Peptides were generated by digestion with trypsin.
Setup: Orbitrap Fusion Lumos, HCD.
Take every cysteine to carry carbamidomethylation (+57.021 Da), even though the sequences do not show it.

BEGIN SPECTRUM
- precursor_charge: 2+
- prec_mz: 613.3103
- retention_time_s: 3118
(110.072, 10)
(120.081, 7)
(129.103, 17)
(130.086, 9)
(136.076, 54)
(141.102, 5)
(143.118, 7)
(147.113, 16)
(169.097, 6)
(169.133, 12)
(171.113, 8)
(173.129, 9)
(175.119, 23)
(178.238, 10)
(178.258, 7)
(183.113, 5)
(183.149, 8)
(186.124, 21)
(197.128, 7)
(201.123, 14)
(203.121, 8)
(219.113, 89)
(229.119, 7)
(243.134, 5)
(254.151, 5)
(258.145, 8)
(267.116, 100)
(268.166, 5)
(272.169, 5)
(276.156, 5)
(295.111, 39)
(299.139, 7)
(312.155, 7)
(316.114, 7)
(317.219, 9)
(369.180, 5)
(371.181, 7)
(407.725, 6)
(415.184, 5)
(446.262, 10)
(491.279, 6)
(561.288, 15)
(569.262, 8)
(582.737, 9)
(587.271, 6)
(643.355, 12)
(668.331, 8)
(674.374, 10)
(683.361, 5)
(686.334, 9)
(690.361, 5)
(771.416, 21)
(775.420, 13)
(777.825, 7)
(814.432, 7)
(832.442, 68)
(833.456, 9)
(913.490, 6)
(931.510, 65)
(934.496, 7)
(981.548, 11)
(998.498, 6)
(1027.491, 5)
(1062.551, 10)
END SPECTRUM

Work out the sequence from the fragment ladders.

Charge 2+ and m/z 613.3103 put the neutral mass of the precursor at 1224.606 Da.

y ladder from the C-terminus, baseline water + proton = 19.018:
y1 147.113: +128.095 = K
y3 317.219: +170.106 = tentatively A + V, or G + L/I, order unknown
y4 446.262: +129.043 = E
y5 561.288: +115.026 = D
y6 674.374: +113.086 = L/I
y7 775.420: +101.046 = T
y8 832.442: +57.022 = G
y9 931.510: +99.068 = V
y10 1062.551: +131.041 = M
The whole peptide (MH+) lies 163.06 above the last y ion, matching Y

So far the sequence reads YMVGTLDE(170.106 Da)K, with masses in place of the unread parts. I and L are not distinguished.

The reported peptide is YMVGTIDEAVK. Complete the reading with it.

170.106 = AV (calculated 170.106)
Peptide mass: 1224.606 Da (calculated).

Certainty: almost certain
What each peak is:
129.103	y1-H2O
130.086	y1-NH3
136.076	immonium Y
143.118	AV-CO internal
147.113	y1
171.113	AV internal
201.123	ID-CO internal
229.119	ID internal
258.145	VGT internal
267.116	a2
295.111	b2
316.114	DEA internal
317.219	y3
415.184	DEAV internal
446.262	y4
561.288	y5
674.374	y6
775.420	y7
814.432	y8-H2O
832.442	y8
931.510	y9
1062.551	y10